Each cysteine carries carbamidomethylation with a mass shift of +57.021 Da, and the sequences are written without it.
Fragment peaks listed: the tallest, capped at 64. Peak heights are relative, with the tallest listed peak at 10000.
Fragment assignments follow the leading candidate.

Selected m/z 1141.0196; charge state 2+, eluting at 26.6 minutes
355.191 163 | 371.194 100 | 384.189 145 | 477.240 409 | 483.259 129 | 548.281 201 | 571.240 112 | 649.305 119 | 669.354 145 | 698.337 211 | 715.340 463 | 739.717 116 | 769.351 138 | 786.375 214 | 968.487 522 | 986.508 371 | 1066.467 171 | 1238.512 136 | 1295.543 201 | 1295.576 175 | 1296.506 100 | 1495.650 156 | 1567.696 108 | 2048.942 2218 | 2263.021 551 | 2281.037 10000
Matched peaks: 477.24 -> y5, 548.28 -> y6 +A, 1066.47 -> y11, 1238.51 -> y13 +GD, 1295.54 -> y14 +G, 1495.65 -> y16 +TV, 2048.94 -> y22, 715.34 -> b7, 786.38 -> b8 +A, 986.51 -> b10 +TV, 769.35 -> b8-NH3, 968.49 -> b10-H2O, 2281.04 -> prec, 384.19 -> internal-PTAN
Hits:
1. TMPTANVATVGGDQSSDTAGGTSR (confidence 0.90)
Elemental formula: C89H149N29O39S
Theoretical neutral mass: 2280.0288 Da
Bond coverage: 8 of 23
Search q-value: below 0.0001
Protein match: TonB-dependent receptor (CCNA_01051, A0A0H3C6D0)
Residues: 119-142
Neutral mass: 2280.025 Da
Residues whose order the peaks leave open: T1-M2, P3-V7, T9-V10, G12-D13, Q14-T18, G20-R24

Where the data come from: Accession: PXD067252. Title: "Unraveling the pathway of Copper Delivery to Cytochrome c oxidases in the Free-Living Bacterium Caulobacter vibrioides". The sample derives from Caulobacter vibrioides NA1000. The sample: strain: NA1000; material: whole cells. The protease here was trypsin. Acquired on timsTOF Pro.